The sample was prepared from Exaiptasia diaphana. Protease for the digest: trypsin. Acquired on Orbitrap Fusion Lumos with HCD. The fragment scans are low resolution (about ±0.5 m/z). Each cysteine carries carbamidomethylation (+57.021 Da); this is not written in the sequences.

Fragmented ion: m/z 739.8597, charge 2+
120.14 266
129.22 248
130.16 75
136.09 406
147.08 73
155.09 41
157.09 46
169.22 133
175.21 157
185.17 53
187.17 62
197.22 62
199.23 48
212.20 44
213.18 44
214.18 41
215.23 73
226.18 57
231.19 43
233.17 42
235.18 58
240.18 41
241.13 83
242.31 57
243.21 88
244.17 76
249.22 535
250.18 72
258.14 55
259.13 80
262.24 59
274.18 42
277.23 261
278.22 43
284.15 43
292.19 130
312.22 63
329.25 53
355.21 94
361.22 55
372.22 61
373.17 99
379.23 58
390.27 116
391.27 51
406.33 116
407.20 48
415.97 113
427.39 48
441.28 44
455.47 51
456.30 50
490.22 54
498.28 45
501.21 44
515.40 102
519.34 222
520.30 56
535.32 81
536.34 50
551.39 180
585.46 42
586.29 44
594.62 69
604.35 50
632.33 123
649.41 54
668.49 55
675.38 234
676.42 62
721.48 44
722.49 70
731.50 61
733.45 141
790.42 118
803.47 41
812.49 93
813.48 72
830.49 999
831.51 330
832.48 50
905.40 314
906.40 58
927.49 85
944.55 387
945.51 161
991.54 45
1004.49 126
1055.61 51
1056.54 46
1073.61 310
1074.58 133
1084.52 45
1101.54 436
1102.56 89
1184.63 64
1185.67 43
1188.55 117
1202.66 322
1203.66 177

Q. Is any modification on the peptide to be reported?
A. No, none to report.

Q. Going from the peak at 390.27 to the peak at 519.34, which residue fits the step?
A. The two peaks differ by 129.07; this matches glutamate (E), residue mass 129.04.

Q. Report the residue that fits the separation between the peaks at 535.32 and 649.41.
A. The residue matching the gap of 114.09 is asparagine (N), residue mass 114.04.

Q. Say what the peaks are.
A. 175.21 y1, 249.22 a2, 259.13 b2-18, 262.24 y2, 277.23 b2, 372.22 y3-18, 373.17 y3-17, 390.27 y3, 406.33 b3, 415.97 y7^2, 519.34 y4, 520.30 y4 13C, 535.32 b4, 632.33 b5-17 or y5, 649.41 b5, 733.45 y6, 812.49 y7-18, 830.49 y7, 831.51 y7 13C, 927.49 y8-17, 944.55 y8, 945.51 y8 13C, 1055.61 y9-18, 1073.61 y9, 1074.58 y9 13C, 1184.63 y10-18, 1202.66 y10, 1203.66 y10 13C

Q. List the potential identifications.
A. YLEENPTIEQSR (confidence 0.99)

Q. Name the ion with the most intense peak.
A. That's y7 at m/z 830.49, in other words the last 7 residues (PTIEQSR), charge 1+.

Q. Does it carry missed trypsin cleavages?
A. Missed sites: 0.